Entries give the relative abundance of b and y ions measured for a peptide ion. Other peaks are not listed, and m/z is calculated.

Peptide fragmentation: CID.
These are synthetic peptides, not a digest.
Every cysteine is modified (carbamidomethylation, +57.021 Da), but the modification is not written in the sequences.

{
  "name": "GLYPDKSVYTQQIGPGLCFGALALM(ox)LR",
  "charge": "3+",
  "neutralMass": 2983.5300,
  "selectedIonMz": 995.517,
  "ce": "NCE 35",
  "mz_values": [334.176, 435.238, 504.289, 548.323, 619.360, 640.846, 669.357, 674.351, 690.843, 717.883, 732.444, 746.394, 747.385, 761.383, 775.896, 802.936, 803.481, 824.422, 852.933, 860.502, 866.966, 909.475, 930.995, 981.519, 1007.571, 1023.515, 1063.050, 1091.536, 1112.584, 1124.562, 1127.054, 1156.100, 1167.601, 1183.596, 1219.115, 1220.148, 1252.621, 1275.657, 1277.661, 1280.685, 1326.188, 1337.707, 1349.174, 1380.679, 1405.716, 1407.719, 1434.760, 1491.781, 1493.763, 1550.785, 1604.865, 1704.859, 1817.943],
  "intensity_values": [2, 6, 1, 8, 13, 1, 1, 2, 8, 39, 10, 40, 21, 4, 6, 8, 12, 3, 2, 21, 10, 11, 9, 12, 13, 8, 12, 6, 3, 4, 5, 3, 29, 11, 8, 21, 100, 7, 2, 6, 7, 7, 2, 8, 1, 3, 16, 28, 27, 15, 3, 1, 2],
  "annotation": ["b3", "y3", "y9++", "y4", "y5", "y11++", "y12++", "b6", "b12++", "y13++", "y6", "y14++", "b13++", "b7", "b14++", "y15++", "y7", "b15++", "b16++", "y8", "y16++", "b17++", "y17++", "y18++", "y9", "b9", "y19++", "b20++", "y20++", "b10", "b21++", "y21++", "y10", "b22++", "b23++", "y22++", "b11", "b24++", "y23++", "y11", "y24++", "y12", "b25++", "b12", "b26++", "y25++", "y13", "y14", "b13", "b14", "y15", "b16", "b17"]
}

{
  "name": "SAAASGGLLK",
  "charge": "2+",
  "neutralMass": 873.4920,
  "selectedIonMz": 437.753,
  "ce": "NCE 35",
  "mz_values": [147.113, 159.076, 230.114, 244.166, 260.197, 301.151, 323.200, 358.719, 373.281, 388.183, 394.237, 430.302, 445.204, 487.324, 502.226, 574.356, 615.310, 645.393, 716.430, 728.394],
  "intensity_values": [8, 27, 15, 2, 8, 30, 2, 29, 3, 16, 3, 7, 2, 47, 2, 95, 5, 63, 100, 14],
  "annotation": ["y1", "b2", "b3", "y5++", "y2", "b4", "y7++", "y8++", "y3", "b5", "y9++", "y4", "b6", "y5", "b7", "y6", "b8", "y7", "y8", "b9"]
}

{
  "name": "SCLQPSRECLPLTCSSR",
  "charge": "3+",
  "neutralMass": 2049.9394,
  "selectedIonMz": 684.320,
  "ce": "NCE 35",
  "mz_values": [248.070, 349.183, 361.154, 362.176, 410.703, 415.203, 467.245, 479.724, 489.213, 509.214, 547.260, 559.740, 610.261, 611.781, 616.282, 664.808, 673.297, 689.832, 721.350, 723.345, 733.348, 771.874, 781.874, 820.398, 829.398, 845.904, 851.889, 895.405, 902.446, 933.482, 938.921, 958.441, 982.461, 1093.513, 1118.472, 1222.555, 1231.556],
  "intensity_values": [12, 3, 15, 3, 54, 3, 5, 3, 17, 10, 5, 15, 22, 13, 67, 14, 9, 1, 6, 23, 5, 12, 96, 100, 2, 43, 3, 3, 67, 7, 18, 5, 2, 2, 3, 2, 27],
  "annotation": ["b2", "y3", "b3", "y6++", "y7++", "b7++", "y8++", "b8++", "b4", "y4", "y9++", "b9++", "y5", "y10++", "b10++", "b11++", "b6", "y11++", "b12++", "y6", "y12++", "b13++", "y13++", "y7", "b7", "y14++", "b14++", "b15++", "y15++", "y8", "b16++", "b8", "y16++", "y9", "b9", "y10", "b10"]
}

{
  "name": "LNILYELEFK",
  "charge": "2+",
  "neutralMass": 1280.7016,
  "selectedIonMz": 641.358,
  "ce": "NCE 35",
  "mz_values": [228.134, 294.181, 341.218, 423.224, 454.302, 527.795, 536.308, 584.816, 617.366, 665.350, 746.408, 828.414, 859.492, 941.498, 988.535, 1054.582, 1135.603, 1168.625],
  "intensity_values": [34, 8, 39, 13, 21, 4, 11, 2, 12, 25, 5, 100, 9, 78, 9, 49, 5, 3],
  "annotation": ["b2", "y2", "b3", "y3", "b4", "y8++", "y4", "y9++", "b5", "y5", "b6", "y6", "b7", "y7", "b8", "y8", "b9", "y9"]
}

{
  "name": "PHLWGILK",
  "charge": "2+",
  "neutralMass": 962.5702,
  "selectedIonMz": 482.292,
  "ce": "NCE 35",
  "mz_values": [147.113, 235.119, 260.197, 348.203, 352.698, 373.281, 409.240, 430.302, 433.766, 534.282, 591.304, 616.382, 704.388, 729.466, 817.472, 866.525],
  "intensity_values": [4, 79, 7, 9, 1, 2, 1, 9, 100, 3, 3, 38, 15, 94, 17, 7],
  "annotation": ["y1", "b2", "y2", "b3", "b6++", "y3", "b7++", "y4", "y7++", "b4", "b5", "y5", "b6", "y6", "b7", "y7"]
}

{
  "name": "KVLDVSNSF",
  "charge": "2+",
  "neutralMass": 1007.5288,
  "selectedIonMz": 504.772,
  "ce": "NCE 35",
  "mz_values": [166.086, 228.171, 253.118, 341.255, 367.161, 422.232, 454.193, 456.282, 553.262, 555.350, 642.382, 668.289, 756.425, 781.373, 843.457],
  "intensity_values": [15, 3, 14, 21, 5, 21, 57, 16, 12, 100, 11, 19, 17, 5, 40],
  "annotation": ["y1", "b2", "y2", "b3", "y3", "b8++", "y4", "b4", "y5", "b5", "b6", "y6", "b7", "y7", "b8"]
}

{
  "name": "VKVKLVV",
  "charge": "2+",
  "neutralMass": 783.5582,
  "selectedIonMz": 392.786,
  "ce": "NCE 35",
  "mz_values": [118.086, 217.155, 228.171, 229.670, 279.205, 284.713, 327.239, 330.239, 334.247, 343.252, 455.334, 458.334, 557.402, 568.418, 667.487, 685.497],
  "intensity_values": [5, 4, 26, 15, 2, 1, 6, 2, 48, 26, 3, 9, 100, 11, 29, 7],
  "annotation": ["y1", "y2", "b2", "y4++", "y5++", "b5++", "b3", "y3", "b6++", "y6++", "b4", "y4", "y5", "b5", "b6", "y6"]
}

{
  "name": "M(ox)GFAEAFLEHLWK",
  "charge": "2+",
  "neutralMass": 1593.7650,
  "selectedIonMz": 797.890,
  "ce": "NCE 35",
  "mz_values": [333.192, 352.133, 423.170, 446.276, 552.212, 575.255, 583.335, 622.327, 623.249, 631.797, 695.861, 712.378, 724.837, 770.318, 825.462, 883.402, 972.530, 1012.444, 1043.567, 1149.503, 1172.610, 1243.647, 1262.587, 1390.715, 1447.737, 1448.667],
  "intensity_values": [26, 36, 8, 18, 18, 8, 49, 8, 18, 8, 26, 54, 13, 44, 51, 13, 85, 23, 100, 23, 59, 74, 44, 3, 5, 28],
  "annotation": ["y2", "b3", "b4", "y3", "b5", "b10++", "y4", "y10++", "b6", "b11++", "y11++", "y5", "b12++", "b7", "y6", "b8", "y7", "b9", "y8", "b10", "y9", "y10", "b11", "y11", "y12", "b12"]
}

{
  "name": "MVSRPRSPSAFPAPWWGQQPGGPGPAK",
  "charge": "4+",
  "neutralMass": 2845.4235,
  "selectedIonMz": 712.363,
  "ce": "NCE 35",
  "mz_values": [272.150, 315.203, 340.690, 372.224, 404.719, 468.749, 469.277, 494.594, 497.259, 499.764, 526.298, 535.282, 556.621, 583.320, 590.299, 608.816, 618.647, 637.654, 657.343, 680.373, 683.339, 692.861, 723.027, 731.865, 741.388, 755.378, 759.383, 767.383, 774.385, 791.734, 793.392, 808.431, 814.435, 815.910, 825.743, 834.427, 843.768, 844.750, 877.101, 889.444, 900.780, 905.802, 927.467, 936.490, 955.978, 993.511, 1020.007, 1084.036, 1179.591, 1189.584],
  "intensity_values": [2, 1, 17, 3, 2, 2, 8, 3, 4, 6, 6, 4, 4, 6, 16, 21, 23, 16, 2, 100, 4, 52, 25, 5, 3, 3, 1, 1, 5, 4, 6, 12, 1, 2, 2, 84, 1, 7, 2, 1, 8, 2, 45, 6, 10, 9, 13, 27, 2, 1],
  "annotation": ["b7+++", "y3", "y8++", "y4", "y9++", "y10++", "y5", "b14+++", "y11++", "b9++", "y6", "b10++", "b15+++", "y7", "y12++", "b11++", "b16+++", "b17+++", "b12++", "y8", "y13++", "b13++", "b19+++", "y14++", "b14++", "b20+++", "y22+++", "y15++", "b21+++", "y23+++", "b22+++", "y9", "b7", "y16++", "b23+++", "b15++", "y24+++", "b24+++", "b25+++", "y17++", "b26+++", "y26+++", "b16++", "y10", "b17++", "y11", "b18++", "b19++", "y12", "b22++"]
}

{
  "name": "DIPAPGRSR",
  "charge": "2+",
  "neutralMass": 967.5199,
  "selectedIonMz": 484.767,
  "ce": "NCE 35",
  "mz_values": [286.667, 370.712, 418.252, 427.254, 475.274, 572.326, 643.363, 740.416],
  "intensity_values": [5, 38, 3, 100, 2, 4, 1, 3],
  "annotation": ["y5++", "y7++", "y3", "y8++", "y4", "y5", "y6", "y7"]
}

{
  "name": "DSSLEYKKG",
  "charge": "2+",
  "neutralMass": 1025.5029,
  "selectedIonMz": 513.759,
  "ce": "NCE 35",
  "mz_values": [203.066, 204.134, 290.098, 312.671, 332.229, 369.213, 403.182, 412.195, 412.729, 456.245, 476.243, 495.293, 532.225, 624.335, 695.288, 737.419, 823.383, 824.451],
  "intensity_values": [3, 8, 3, 2, 6, 5, 9, 1, 34, 100, 17, 53, 5, 27, 6, 16, 2, 13],
  "annotation": ["b2", "y2", "b3", "y5++", "y3", "y6++", "b4", "b7++", "y7++", "y8++", "b8++", "y4", "b5", "y5", "b6", "y6", "b7", "y7"]
}

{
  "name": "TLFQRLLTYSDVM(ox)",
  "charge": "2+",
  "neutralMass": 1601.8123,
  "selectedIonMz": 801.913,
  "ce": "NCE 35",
  "mz_values": [265.122, 362.207, 380.149, 436.771, 467.181, 490.266, 557.284, 568.827, 612.343, 621.313, 630.244, 646.367, 669.856, 694.848, 719.390, 731.292, 751.390, 759.451, 844.376, 872.535, 957.460, 973.583, 1113.561, 1136.646, 1223.678, 1241.620, 1338.705, 1388.688, 1437.774],
  "intensity_values": [8, 2, 7, 4, 46, 2, 3, 10, 9, 4, 34, 10, 18, 17, 24, 66, 3, 17, 9, 93, 7, 47, 3, 100, 23, 2, 11, 1, 22],
  "annotation": ["y2", "b3", "y3", "b7++", "y4", "b4", "y9++", "b9++", "b10++", "y10++", "y5", "b5", "b11++", "y11++", "b12++", "y6", "y12++", "b6", "y7", "b7", "y8", "b8", "y9", "b9", "b10", "y10", "b11", "y11", "b12"]
}

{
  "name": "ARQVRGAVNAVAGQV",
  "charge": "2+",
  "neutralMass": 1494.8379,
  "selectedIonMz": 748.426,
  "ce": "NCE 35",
  "mz_values": [228.146, 246.145, 303.166, 356.204, 370.220, 374.203, 455.272, 473.272, 476.775, 512.294, 521.294, 544.309, 561.828, 570.828, 597.347, 611.374, 625.857, 634.857, 658.352, 668.395, 689.887, 712.908, 739.432, 838.501, 885.479, 952.544, 1023.581, 1041.580, 1122.649, 1140.648, 1193.686, 1250.708, 1268.707],
  "intensity_values": [6, 1, 3, 9, 2, 5, 9, 5, 11, 25, 2, 18, 35, 5, 25, 12, 24, 15, 4, 5, 100, 13, 35, 4, 1, 5, 3, 6, 2, 4, 1, 3, 20],
  "annotation": ["b2", "y2", "y3", "b3", "b7++", "y4", "b4", "y5", "b9++", "b10++", "y11++", "y6", "b11++", "y12++", "b12++", "b5", "b13++", "y13++", "y7", "b6", "b14++", "y14++", "b7", "b8", "y10", "b9", "b10", "y11", "b11", "y12", "b12", "b13", "y13"]
}

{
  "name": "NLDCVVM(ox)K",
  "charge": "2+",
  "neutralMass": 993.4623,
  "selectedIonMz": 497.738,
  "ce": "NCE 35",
  "mz_values": [147.113, 228.134, 294.148, 343.161, 393.217, 440.717, 492.285, 602.260, 652.316, 701.329, 767.343, 848.364],
  "intensity_values": [1, 24, 6, 4, 6, 8, 3, 3, 14, 4, 100, 6],
  "annotation": ["y1", "b2", "y2", "b3", "y3", "y7++", "y4", "b5", "y5", "b6", "y6", "b7"]
}